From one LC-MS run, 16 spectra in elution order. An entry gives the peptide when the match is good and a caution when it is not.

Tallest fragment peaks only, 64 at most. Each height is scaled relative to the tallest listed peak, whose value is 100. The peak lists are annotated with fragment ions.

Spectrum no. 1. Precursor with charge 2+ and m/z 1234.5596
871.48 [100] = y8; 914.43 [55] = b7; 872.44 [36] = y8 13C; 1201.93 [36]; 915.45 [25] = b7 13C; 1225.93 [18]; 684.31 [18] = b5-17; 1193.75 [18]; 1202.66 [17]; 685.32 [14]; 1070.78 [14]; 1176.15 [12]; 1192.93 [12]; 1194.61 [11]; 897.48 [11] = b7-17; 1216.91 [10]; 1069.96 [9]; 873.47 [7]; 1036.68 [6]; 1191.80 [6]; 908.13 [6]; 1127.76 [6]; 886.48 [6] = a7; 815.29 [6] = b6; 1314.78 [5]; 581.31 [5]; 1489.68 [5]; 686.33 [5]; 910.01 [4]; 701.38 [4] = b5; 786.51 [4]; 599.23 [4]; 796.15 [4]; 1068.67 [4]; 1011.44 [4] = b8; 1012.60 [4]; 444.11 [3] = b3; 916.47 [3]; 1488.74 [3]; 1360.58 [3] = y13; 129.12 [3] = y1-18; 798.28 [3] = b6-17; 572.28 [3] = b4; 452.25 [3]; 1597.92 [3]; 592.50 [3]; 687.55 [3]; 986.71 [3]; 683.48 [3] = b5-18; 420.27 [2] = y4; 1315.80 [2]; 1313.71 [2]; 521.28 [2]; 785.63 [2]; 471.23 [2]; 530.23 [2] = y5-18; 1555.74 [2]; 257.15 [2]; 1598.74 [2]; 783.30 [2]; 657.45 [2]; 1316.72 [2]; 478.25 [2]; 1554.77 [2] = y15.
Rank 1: WEQKENVPPGPEAC[+31.9898]SVHQEGSK (35%); anything else (65%)

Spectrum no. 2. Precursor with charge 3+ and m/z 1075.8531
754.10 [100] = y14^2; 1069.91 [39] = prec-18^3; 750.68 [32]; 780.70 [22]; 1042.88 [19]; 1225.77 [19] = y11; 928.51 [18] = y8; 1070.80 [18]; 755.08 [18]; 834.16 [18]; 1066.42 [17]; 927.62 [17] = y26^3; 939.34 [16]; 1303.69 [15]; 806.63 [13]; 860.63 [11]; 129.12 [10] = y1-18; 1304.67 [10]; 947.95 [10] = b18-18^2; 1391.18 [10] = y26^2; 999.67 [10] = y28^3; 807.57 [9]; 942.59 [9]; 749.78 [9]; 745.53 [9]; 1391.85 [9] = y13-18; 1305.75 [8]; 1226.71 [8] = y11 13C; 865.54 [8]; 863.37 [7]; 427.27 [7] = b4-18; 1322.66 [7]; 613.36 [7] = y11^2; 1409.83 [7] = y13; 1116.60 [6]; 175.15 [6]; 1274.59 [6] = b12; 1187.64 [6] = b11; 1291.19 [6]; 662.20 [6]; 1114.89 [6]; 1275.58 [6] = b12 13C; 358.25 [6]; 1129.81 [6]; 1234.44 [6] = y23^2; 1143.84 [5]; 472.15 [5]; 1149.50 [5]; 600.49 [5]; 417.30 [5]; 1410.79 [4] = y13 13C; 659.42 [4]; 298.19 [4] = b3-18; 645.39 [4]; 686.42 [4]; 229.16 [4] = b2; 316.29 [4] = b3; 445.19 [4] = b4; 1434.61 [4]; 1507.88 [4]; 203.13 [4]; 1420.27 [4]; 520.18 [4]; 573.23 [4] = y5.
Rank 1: LDSEPSETAKESSDNQPPSPSLPEELKGQK selected as M+1 (50%); LDSEPSETAKESSDN[+0.9840]QPPSPSLPEELKGQK (30%); LDSEPSETAKESSDNQ[+0.9840]PPSPSLPEELKGQK (10%)

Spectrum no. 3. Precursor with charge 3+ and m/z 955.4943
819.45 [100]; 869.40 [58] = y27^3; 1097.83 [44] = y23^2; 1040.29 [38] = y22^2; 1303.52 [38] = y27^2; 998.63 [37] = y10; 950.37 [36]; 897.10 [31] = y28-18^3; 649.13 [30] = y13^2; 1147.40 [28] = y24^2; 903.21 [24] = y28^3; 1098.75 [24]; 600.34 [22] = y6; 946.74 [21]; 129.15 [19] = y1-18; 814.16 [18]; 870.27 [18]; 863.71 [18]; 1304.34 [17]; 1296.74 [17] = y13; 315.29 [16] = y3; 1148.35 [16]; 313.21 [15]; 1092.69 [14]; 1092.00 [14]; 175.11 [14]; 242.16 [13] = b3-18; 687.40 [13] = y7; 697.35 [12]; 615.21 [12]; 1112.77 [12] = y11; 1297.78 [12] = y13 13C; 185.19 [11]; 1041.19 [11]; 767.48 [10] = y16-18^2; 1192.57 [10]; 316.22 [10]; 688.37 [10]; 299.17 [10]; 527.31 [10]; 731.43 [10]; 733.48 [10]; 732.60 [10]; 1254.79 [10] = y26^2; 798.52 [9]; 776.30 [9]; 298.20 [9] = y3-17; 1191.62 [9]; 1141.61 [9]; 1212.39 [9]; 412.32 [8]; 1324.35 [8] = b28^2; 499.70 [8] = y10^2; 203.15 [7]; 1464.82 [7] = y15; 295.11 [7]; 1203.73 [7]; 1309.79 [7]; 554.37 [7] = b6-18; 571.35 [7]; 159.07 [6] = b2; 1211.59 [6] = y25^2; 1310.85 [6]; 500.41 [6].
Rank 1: ASTPSQVN[+0.9840]GITGAKSPAPSNPTLSPSTPAK (85%); anything else (15%)

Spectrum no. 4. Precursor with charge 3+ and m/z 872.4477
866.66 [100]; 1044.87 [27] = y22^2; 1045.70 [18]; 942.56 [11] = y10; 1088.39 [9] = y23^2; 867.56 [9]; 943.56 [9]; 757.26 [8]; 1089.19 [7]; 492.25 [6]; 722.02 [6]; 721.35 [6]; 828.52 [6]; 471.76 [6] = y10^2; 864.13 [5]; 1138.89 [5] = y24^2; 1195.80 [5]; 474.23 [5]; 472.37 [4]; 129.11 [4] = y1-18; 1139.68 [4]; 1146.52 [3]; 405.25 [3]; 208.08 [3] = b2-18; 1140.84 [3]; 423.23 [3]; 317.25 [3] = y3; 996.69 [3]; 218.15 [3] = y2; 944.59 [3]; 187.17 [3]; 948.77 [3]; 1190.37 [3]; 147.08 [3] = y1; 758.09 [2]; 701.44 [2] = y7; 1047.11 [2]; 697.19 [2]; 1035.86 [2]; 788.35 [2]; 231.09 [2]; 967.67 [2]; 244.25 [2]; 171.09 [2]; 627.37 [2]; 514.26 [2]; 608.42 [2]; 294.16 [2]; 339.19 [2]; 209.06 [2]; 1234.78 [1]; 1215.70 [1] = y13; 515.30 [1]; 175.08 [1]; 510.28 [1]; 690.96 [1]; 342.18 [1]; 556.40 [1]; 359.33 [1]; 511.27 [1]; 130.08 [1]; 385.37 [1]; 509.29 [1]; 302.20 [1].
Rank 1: QPLTSPGSVSSSRDSSVPGSPSSIVAK selected as M+1 (85%); anything else (15%)

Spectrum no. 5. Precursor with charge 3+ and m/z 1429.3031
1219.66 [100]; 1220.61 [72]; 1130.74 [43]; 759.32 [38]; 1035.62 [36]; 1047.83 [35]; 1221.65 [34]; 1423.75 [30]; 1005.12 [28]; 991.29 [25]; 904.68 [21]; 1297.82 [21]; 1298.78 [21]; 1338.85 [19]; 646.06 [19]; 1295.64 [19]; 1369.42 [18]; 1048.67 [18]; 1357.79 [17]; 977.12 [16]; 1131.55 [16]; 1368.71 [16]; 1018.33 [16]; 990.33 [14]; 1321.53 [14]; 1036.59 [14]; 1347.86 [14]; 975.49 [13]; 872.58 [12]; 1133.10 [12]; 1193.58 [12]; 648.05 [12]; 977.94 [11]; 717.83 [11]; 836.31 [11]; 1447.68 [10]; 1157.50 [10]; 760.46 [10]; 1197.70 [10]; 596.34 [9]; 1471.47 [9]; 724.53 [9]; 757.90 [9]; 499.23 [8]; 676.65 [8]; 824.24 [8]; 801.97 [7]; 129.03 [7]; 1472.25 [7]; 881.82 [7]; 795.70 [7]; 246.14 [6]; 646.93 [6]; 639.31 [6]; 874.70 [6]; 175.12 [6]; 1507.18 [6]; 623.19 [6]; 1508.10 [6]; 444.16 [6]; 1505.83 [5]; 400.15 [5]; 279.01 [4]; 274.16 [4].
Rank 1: unidentified

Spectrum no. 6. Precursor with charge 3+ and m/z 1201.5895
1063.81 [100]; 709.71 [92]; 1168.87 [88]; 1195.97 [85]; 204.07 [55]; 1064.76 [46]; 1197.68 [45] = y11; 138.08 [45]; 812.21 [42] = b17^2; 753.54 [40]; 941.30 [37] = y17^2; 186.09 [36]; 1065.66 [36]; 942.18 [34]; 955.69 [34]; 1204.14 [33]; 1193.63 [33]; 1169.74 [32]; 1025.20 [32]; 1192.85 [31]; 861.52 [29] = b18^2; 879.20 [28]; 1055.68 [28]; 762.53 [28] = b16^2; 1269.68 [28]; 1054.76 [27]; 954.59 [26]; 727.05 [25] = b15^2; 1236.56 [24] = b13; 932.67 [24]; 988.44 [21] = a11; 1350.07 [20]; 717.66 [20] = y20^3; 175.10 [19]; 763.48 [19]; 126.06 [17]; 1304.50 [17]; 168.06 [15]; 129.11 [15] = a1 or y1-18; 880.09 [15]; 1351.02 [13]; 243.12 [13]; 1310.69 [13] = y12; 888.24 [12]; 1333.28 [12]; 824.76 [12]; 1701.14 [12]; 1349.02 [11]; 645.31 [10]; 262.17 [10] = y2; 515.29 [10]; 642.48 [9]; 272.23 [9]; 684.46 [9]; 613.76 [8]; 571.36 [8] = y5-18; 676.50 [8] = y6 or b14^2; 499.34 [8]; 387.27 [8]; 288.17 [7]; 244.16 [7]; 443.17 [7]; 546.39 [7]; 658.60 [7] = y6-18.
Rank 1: RPGASQAGCTSYGDTAVVPSEEKLPSSYSSLTLDK selected as M+1 (90%)

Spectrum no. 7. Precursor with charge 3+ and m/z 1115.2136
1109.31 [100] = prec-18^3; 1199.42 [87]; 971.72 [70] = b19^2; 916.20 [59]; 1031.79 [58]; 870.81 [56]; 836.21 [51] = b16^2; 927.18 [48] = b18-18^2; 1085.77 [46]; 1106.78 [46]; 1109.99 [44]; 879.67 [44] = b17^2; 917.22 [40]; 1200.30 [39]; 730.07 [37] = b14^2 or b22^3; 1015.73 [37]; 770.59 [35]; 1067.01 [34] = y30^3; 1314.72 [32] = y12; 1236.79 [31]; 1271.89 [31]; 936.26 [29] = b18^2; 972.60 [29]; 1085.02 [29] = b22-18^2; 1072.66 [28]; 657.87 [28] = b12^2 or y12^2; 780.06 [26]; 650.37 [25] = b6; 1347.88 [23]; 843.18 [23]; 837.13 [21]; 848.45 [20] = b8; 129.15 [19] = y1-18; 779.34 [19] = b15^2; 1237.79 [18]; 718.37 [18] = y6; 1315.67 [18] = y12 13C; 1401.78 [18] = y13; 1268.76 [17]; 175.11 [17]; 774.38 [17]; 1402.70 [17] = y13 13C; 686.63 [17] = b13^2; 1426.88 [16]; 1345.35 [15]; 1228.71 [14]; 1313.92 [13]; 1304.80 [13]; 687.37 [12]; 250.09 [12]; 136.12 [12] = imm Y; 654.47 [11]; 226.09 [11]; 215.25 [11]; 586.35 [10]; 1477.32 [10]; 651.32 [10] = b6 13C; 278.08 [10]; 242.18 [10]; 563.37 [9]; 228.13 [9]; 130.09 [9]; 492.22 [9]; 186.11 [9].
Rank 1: SGSFRDPTDDVHGSVLSLASSASSTYSSQIRK selected as M+1 (90%)

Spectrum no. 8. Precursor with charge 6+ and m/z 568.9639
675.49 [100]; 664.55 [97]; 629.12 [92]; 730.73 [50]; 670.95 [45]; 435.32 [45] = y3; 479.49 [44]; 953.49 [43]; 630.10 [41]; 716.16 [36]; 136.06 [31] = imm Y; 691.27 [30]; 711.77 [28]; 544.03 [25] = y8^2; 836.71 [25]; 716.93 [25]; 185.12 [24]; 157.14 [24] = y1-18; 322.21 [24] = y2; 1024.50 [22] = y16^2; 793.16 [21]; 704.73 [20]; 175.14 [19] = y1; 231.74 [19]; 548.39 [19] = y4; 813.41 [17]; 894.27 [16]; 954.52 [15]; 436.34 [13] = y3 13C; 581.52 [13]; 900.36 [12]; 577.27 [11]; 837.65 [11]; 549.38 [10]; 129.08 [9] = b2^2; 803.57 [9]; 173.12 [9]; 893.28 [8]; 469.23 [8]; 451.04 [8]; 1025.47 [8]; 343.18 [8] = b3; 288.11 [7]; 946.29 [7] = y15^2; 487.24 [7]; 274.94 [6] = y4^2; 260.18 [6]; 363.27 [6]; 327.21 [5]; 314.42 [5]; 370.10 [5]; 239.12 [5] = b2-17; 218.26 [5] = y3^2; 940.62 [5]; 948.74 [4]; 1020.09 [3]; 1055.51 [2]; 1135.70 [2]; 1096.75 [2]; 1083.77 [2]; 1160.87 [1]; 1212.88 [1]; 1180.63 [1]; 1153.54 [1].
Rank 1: VRSFGTEDRPTDRPIPPRDEVFEYIIFR selected as M+1 (90%)

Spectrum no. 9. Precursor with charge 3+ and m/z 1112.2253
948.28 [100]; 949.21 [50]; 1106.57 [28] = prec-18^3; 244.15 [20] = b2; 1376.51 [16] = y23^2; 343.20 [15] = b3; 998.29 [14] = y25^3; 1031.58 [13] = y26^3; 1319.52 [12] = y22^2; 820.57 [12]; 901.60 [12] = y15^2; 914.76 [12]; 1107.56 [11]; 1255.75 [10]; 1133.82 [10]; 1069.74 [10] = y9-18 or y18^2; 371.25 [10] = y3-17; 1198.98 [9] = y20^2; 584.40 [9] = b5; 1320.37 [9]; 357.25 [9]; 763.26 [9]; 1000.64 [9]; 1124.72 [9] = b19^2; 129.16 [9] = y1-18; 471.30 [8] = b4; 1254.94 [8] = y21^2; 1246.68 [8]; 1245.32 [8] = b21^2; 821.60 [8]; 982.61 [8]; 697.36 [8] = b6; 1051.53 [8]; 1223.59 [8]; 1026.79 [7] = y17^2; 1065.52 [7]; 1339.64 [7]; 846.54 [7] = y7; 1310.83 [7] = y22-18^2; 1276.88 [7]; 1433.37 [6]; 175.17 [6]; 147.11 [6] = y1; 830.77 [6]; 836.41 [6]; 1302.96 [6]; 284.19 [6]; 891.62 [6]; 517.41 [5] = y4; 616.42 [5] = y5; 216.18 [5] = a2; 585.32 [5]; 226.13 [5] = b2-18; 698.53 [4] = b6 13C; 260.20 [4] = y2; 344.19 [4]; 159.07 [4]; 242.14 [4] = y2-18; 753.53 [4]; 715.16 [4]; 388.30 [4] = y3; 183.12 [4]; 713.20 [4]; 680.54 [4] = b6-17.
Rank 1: NEVQLLEIEKSHIHSQ[+0.9840]CEELQTEVEQLK (55%); NEVQLLEIEKSHIHSQCEELQ[+0.9840]TEVEQLK (25%); anything else (20%)

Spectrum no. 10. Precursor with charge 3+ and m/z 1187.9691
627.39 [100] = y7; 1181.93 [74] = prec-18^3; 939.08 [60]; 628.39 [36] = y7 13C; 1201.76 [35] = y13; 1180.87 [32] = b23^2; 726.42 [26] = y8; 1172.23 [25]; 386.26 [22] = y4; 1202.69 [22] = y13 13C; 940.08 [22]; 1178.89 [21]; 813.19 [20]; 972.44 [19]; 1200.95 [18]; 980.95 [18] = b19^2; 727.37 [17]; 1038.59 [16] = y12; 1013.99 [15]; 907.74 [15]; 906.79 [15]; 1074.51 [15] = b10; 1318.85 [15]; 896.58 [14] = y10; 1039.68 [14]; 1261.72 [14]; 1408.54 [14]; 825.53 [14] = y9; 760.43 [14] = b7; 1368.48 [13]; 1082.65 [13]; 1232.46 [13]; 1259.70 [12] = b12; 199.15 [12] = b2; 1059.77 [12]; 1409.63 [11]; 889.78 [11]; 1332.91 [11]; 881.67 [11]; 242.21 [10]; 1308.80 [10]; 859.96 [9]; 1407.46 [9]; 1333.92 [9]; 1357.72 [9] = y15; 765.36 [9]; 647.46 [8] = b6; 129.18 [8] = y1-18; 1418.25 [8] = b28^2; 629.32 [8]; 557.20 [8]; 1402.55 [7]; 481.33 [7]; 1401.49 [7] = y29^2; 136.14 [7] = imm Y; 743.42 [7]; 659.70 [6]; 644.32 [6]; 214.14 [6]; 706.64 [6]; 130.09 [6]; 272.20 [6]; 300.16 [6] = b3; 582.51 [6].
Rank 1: VVTPLHINLSGQKDSGISLEN[+0.9840]GVYAAAVVPGSPAAK selected as M+1 (85%); anything else (15%)

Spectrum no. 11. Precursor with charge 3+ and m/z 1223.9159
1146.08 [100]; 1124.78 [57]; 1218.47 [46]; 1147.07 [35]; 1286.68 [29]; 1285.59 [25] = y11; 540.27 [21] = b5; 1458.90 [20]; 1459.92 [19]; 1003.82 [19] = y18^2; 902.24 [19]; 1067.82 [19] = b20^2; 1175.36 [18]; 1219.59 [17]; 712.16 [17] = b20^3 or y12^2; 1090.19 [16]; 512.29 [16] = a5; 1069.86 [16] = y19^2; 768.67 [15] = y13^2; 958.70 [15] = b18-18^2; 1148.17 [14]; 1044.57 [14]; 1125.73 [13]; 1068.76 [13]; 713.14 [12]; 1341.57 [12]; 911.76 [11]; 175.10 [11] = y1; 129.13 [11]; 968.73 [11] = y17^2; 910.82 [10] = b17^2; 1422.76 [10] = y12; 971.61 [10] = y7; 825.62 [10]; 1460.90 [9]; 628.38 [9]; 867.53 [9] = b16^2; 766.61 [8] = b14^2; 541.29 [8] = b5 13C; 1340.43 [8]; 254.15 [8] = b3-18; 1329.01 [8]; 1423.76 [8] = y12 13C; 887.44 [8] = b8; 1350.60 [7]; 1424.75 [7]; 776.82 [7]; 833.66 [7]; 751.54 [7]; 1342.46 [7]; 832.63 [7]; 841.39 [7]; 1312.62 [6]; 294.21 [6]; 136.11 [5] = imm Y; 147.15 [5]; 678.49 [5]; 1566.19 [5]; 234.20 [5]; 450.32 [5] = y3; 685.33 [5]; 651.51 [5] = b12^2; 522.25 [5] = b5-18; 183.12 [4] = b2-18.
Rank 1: VTAMHPLHEEGVDDMASLAELHGGSIMYNLFQR selected as M+1 (70%); VTAMHPLHEEGVDDMASLAELHGGSIMYN[+0.9840]LFQR (15%); anything else (15%)

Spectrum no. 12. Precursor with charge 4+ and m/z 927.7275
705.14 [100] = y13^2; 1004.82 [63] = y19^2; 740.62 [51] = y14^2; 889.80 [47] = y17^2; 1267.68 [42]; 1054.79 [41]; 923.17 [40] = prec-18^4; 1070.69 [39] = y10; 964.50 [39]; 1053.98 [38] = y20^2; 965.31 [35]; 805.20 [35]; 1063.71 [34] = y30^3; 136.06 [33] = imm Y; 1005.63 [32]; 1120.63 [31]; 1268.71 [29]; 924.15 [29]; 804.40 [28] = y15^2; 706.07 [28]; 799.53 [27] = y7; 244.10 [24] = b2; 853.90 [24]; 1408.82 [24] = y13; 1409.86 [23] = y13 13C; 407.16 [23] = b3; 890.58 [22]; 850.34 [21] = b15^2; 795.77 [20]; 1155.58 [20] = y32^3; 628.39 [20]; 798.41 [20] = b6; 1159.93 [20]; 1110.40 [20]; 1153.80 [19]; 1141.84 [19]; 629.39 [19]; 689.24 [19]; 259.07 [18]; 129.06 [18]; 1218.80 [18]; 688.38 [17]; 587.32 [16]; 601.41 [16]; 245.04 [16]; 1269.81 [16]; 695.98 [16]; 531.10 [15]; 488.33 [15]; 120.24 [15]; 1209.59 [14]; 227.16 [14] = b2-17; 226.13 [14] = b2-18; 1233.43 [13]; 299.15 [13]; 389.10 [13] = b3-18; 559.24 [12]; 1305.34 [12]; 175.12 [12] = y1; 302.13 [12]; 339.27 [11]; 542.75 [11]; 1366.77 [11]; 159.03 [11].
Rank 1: QDYIDYSDSGKNTLVTEAVQAPQLAAEAVNVIKR selected as M+1 (85%); anything else (15%)

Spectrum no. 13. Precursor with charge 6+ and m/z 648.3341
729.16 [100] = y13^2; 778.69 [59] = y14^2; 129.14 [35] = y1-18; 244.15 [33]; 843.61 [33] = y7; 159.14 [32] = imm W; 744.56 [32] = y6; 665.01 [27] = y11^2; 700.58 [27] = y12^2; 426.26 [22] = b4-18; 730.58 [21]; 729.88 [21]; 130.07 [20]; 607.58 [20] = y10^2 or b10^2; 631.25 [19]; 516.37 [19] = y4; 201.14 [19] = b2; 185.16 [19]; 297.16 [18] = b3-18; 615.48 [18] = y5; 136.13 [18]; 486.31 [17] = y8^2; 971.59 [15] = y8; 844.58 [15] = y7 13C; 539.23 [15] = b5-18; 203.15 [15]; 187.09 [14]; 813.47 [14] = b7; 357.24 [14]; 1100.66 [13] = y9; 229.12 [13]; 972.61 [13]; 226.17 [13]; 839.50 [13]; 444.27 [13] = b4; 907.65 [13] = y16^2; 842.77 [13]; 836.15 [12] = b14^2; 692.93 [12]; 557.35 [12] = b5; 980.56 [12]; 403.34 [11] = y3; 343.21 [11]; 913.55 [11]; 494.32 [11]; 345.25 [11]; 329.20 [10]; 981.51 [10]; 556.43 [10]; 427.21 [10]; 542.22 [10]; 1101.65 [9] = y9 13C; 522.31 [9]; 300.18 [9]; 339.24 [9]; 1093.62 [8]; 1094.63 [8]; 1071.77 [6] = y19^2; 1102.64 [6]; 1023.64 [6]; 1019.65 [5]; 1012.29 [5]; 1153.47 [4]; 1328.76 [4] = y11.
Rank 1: EANELQQWITEKEAALTNEEVGADLEQVEVLQKK selected as M+2 (95%)

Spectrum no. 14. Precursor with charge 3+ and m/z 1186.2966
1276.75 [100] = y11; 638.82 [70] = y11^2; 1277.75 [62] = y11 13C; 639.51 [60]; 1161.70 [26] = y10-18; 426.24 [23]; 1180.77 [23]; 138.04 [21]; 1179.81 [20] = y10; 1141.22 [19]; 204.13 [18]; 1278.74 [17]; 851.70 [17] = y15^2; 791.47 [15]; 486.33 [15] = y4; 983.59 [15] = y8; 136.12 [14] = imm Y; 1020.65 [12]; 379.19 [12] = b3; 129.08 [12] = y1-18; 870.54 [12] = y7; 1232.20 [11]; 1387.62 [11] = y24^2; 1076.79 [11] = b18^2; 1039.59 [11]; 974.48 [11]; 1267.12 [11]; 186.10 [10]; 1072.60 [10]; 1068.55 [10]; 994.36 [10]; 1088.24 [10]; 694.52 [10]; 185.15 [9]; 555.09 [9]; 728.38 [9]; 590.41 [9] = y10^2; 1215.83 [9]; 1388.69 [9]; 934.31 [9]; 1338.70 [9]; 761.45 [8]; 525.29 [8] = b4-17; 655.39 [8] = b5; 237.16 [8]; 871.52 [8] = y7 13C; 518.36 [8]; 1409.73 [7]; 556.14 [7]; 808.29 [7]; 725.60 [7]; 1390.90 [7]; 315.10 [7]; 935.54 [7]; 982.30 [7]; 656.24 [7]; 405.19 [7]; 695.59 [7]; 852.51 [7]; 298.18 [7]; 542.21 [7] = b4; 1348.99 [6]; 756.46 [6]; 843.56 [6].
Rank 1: QSYYLQTQDPIKLFEPSLQPPVIQQQPLEK selected as M+1 (60%); QSYYLQTQDPIKLFEPSLQ[+0.9840]PPVIQQQPLEK (15%); QSYYLQTQ[+0.9840]DPIKLFEPSLQPPVIQQQPLEK (5%); anything else (20%)

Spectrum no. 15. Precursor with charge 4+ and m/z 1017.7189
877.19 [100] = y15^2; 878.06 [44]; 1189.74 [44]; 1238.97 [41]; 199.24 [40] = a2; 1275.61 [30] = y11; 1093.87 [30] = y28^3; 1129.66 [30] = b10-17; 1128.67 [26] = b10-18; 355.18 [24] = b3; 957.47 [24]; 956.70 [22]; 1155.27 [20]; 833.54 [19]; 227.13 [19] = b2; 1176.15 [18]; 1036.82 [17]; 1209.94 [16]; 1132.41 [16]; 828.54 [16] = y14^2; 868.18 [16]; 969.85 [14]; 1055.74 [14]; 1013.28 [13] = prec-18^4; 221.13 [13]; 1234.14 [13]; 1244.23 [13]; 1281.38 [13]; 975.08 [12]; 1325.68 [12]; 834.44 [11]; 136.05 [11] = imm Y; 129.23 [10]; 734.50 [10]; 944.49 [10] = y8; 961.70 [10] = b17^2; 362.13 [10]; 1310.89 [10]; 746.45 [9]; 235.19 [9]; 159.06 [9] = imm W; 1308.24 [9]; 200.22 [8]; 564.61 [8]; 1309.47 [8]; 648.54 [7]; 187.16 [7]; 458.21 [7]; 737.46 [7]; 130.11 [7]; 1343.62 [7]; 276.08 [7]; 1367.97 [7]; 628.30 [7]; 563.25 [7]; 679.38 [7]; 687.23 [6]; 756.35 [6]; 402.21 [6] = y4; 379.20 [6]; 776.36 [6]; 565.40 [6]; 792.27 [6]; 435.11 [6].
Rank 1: LIQFCAIDELGTNYPKDMFDPHGWSEDSYYEALAK selected as M+1 (80%); anything else (20%)

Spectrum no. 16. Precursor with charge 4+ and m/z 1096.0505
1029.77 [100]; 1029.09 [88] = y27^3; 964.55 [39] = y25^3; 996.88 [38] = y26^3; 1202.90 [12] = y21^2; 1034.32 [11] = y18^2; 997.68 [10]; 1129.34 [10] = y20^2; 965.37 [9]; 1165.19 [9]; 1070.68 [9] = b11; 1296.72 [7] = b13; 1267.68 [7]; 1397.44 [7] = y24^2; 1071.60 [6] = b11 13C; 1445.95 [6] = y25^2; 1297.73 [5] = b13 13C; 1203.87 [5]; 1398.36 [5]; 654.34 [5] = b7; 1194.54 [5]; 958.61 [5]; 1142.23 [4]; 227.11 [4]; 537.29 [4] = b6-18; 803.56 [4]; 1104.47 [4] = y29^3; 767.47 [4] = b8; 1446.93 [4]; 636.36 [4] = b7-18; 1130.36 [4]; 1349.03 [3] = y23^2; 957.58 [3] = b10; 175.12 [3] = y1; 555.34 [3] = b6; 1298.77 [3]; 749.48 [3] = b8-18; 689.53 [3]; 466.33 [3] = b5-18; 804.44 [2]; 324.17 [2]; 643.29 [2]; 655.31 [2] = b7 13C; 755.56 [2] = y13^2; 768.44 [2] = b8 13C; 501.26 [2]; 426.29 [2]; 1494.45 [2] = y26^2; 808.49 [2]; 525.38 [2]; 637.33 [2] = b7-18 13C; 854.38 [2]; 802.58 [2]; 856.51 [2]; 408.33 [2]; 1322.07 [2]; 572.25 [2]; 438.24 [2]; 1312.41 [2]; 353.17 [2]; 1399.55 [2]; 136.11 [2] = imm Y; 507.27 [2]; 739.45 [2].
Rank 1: ESGPLAVLSCLPEPPPPYEFSCPTTEEVAVLPEAREELKR selected as M+1 (90%)

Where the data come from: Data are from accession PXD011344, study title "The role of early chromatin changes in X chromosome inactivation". The biological source of the sample is Mus musculus. Digestion protease: trypsin. Recorded with HCD fragmentation (instrument: Orbitrap Fusion). The fragment scans are low resolution (about ±0.5 m/z).